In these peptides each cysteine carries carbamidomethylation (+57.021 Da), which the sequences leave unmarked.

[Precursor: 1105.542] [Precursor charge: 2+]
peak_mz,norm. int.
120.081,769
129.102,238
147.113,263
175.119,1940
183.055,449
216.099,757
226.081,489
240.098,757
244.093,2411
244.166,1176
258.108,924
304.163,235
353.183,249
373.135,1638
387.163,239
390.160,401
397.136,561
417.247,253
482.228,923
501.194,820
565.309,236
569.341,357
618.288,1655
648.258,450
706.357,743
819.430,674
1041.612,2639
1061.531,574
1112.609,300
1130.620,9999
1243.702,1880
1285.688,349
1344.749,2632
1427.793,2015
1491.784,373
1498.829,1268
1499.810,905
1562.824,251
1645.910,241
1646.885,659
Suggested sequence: NEEQFAM[+15.9949]TLPTLLAW[+31.9898]LER
Assignment confidence: very likely
Close rivals: none found
Modified residues: oxidation on M7 and dioxidation on W15; Elemental formula: C98H152N24O32S; Theoretical neutral mass: 2209.0725 Da; Share of listed intensity explained: 76%; Cleavages seen: 13 of 17; Neutral mass: 2209.069 Da; Order not shown by the fragments: N1-E2, P10-L12, A14-W15
Annotation: y(9) 1130.620 | y(11) 1344.749 | b(2) 244.093 | y(12)-CH4SO 1427.793 | y(1) 175.119 | y(10) 1243.702 | y(4)-NH3 618.288 | b(3) 373.135 | y(13)-CH4SO 1498.829 | int(EQ) 258.108 | b(4) 501.194 | imm(F) 120.081 | int(EQ-H2O) 240.098 | a(2) 216.099 | y(5) 706.357 | y(6) 819.430 | b(2)-H2O 226.081 | b(5) 648.258 | y(12) 1491.784 | y(9)-H2O 1112.609 | y(3) 417.247 | y(13) 1562.824 | y(2) 304.163

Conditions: Species in the dataset: Spodoptera frugiperda and Trichoplusia ni. Recorded for this sample: strain: Sf21; material: cells; extract: tryptic peptides, high pH reversed-phase prefractionated; method: MaxQuant Andromeda peak list, HCD FTMS. Protein cleavage by trypsin. Note that fragments of known charge are reported as if singly charged.